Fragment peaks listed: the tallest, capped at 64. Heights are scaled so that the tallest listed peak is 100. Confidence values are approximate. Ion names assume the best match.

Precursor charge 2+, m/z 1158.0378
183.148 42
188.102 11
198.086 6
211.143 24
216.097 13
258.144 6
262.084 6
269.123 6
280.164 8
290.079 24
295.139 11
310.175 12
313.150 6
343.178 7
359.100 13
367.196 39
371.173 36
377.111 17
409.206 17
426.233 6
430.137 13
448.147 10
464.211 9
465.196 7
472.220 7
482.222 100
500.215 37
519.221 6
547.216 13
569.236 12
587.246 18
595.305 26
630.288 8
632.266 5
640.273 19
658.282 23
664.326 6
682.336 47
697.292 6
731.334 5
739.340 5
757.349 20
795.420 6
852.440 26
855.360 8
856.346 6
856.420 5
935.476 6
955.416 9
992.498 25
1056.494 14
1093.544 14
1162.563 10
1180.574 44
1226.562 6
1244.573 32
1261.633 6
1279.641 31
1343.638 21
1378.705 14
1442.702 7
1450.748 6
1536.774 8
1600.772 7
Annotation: 183.148 (internal-PI-CO), 188.102 (a2), 198.086 (b2-H2O), 211.143 (internal-PI), 216.097 (b2), 258.144 (internal-SAV), 262.084 (internal-GM(+15.99)G), 290.079 (internal-C(+57.02)E), 295.139 (b3-H2O), 310.175 (y2), 313.150 (b3), 359.100 (internal-C(+57.02)ES-H2O), 367.196 (y3), 371.173 (internal-PIC(+57.02)), 377.111 (internal-C(+57.02)ES), 409.206 (b4-NH3), 426.233 (b4), 448.147 (internal-C(+57.02)ESA), 464.211 (y4-H2O), 465.196 (y4-NH3), 472.220 (internal-TPIC(+57.02)), 482.222 (y4), 500.215 (internal-PIC(+57.02)E), 569.236 (b5-NH3), 587.246 (internal-PIC(+57.02)ES), 595.305 (y5), 658.282 (internal-PIC(+57.02)ESA), 664.326 (y6-H2O), 682.336 (y6), 697.292 (b6-H2O), 795.420 (y7), 852.440 (y8), 855.360 (b8-H2O), 856.346 (b8-NH3), 935.476 (y9-CH4SO), 955.416 (b9-NH3), 992.498 (y10-CH4SO), 1056.494 (y10), 1093.544 (y11-CH4SO), 1180.574 (y12-CH4SO), 1226.562 (y12-H2O), 1244.573 (y12), 1279.641 (y13-CH4SO), 1343.638 (y13), 1378.705 (y14-CH4SO), 1442.702 (y14), 1536.774 (y16-CH4SO), 1600.772 (y16)
Assignment: NTPIC(+57.02)ESAVVSTGM(+15.99)GLSIN(+0.98)GYK (prob. 0.99)
Formula: C97H159N25O36S2 | Calculated mass: 2314.0821 Da | Precursor mass error: -9.1 ppm | Cleavages seen: 15 of 21 | Protein match: Dehydrogenase, E1 component (Fjoh_2840, A5FG15) | Species: Flavobacterium johnsoniae | Neutral mass: 2314.061 Da | Order not shown by the fragments: N1-T2, C5-E6, S7-A8, S11-T12, G13-M14, Y21-K22

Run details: Sample organism: Flavobacterium johnsoniae UW101. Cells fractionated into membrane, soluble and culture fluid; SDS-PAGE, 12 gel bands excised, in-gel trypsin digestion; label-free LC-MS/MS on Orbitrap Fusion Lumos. Sample details: strain: UW101; material: soluble fraction; extract: SDS-PAGE gel bands, trypsin digest. The enzyme used for digestion was trypsin. Instrument used: Orbitrap Fusion Lumos.